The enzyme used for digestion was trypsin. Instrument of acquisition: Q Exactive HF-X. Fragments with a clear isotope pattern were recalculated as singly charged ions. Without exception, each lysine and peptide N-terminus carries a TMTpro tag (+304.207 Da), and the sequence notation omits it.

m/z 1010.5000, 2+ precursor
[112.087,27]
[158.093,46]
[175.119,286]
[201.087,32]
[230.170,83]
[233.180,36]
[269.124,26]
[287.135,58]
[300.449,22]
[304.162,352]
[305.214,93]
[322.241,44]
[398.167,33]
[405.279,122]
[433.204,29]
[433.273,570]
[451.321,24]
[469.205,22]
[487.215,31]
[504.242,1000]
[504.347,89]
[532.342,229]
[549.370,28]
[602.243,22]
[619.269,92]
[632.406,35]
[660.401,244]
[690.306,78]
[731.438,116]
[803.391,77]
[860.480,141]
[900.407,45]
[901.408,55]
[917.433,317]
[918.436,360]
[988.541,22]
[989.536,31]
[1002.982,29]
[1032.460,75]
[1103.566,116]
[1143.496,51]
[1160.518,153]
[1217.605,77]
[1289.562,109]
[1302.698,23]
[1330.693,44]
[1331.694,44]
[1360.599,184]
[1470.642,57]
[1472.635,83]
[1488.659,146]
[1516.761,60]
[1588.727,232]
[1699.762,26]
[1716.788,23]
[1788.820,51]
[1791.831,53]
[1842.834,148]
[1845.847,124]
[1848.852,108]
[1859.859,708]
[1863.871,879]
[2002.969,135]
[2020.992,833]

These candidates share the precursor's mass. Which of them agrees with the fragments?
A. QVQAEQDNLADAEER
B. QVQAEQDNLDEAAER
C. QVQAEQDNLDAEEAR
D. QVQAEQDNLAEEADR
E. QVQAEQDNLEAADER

Final answer: A, QVQAEQDNLADAEER.

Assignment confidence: high
Explained peaks: 175.119 y1 +R, 304.162 y2 +E, 433.204 y3 +E, 504.242 y4 +A, 619.269 y5 +D, 690.306 y6 +A, 803.391 y7 +L, 917.433 y8 +N, 1032.460 y9 +D, 1160.518 y10 +Q, 1289.562 y11 +E, 1360.599 y12 +A, 1488.659 y13 +Q, 433.273 b1 +Q, 532.342 b2 +V, 660.401 b3 +Q, 731.438 b4 +A, 860.480 b5 +E, 988.541 b6 +Q, 1103.566 b7 +D, 1217.605 b8 +N, 1330.693 b9 +L, 1516.761 b11 +AD, 158.093 y1-17, 287.135 y2-17, 487.215 y4-17, 602.243 y5-17, 900.407 y8-17, 1143.496 y10-17, 1470.642 y13-18, 405.279 a1, 504.347 a2, 632.406 a3, 1302.698 a9, 201.087 internal AE, 112.087 imm(R-17), 305.214 intact tag, 918.436 y8+i, 1331.694 b9+i